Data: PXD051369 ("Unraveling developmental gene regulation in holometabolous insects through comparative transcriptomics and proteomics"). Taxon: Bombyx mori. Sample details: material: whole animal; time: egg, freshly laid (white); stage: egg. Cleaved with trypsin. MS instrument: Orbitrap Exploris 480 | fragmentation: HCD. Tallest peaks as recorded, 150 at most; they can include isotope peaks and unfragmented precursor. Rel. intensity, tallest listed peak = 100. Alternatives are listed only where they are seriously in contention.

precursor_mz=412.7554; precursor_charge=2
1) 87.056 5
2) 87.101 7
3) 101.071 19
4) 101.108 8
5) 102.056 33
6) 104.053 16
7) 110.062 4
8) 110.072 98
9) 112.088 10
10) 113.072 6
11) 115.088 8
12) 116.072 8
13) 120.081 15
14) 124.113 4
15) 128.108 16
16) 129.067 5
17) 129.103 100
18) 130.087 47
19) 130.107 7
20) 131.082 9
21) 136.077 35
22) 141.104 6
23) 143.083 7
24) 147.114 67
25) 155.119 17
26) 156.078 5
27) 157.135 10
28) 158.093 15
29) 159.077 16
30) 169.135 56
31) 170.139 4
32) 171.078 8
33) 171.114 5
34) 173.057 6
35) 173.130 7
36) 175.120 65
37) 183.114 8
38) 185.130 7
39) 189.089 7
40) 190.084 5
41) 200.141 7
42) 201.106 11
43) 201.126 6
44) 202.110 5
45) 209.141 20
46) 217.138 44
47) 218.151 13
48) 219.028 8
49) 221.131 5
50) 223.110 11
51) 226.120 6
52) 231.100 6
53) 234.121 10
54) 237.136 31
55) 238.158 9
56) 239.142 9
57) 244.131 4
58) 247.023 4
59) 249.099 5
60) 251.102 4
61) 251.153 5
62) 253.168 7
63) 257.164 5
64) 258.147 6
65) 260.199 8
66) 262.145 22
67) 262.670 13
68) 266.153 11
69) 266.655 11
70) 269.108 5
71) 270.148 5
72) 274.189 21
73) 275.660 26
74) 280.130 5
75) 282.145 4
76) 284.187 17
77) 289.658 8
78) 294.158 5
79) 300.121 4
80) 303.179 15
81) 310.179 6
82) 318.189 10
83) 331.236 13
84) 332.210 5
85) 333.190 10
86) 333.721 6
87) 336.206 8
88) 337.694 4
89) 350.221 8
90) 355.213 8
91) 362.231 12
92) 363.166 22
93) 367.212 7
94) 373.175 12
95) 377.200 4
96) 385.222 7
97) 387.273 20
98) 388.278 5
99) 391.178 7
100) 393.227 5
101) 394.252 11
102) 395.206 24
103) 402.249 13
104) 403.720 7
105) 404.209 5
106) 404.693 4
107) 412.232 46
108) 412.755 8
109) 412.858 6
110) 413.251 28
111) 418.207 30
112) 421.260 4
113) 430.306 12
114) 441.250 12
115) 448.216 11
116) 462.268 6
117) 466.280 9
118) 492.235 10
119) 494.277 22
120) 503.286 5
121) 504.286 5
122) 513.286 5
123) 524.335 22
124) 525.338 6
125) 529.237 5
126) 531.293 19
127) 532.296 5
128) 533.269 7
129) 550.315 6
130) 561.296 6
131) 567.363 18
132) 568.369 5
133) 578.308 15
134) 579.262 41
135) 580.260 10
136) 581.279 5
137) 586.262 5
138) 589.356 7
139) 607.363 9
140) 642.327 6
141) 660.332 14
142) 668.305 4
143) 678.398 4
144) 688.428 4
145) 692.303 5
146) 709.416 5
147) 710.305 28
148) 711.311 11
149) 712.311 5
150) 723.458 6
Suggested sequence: TGVHVIAK (almost certain)
Precursor mass error: +5.6 ppm
Intensity explained: 31%
Bonds covered: 7 of 7
Labelled peaks:
129.10  y1-H2O
110.07  imm H
147.11  y1
130.09  y1-NH3
395.21  b4
494.28  b5
567.36  y5
284.19  y5^2+
159.08  b2
218.15  y2
331.24  y3
430.31  y4
362.23  y7^2+
131.08  a2
607.36  b6
466.28  a5
412.76  parent^2+
350.22  internal HVI
336.21  internal VHV
101.11  imm K
200.14  y2-H2O
130.11  y1-H2O 13C
589.36  b6-H2O
367.21  a4
333.72  y6^2+
723.46  y7
201.13  y2-NH3
258.15  b3
393.23  internal GVHV
294.16  internal GVH
568.37  y5 13C
377.20  b4-H2O
678.40  b7
421.26  internal HVIA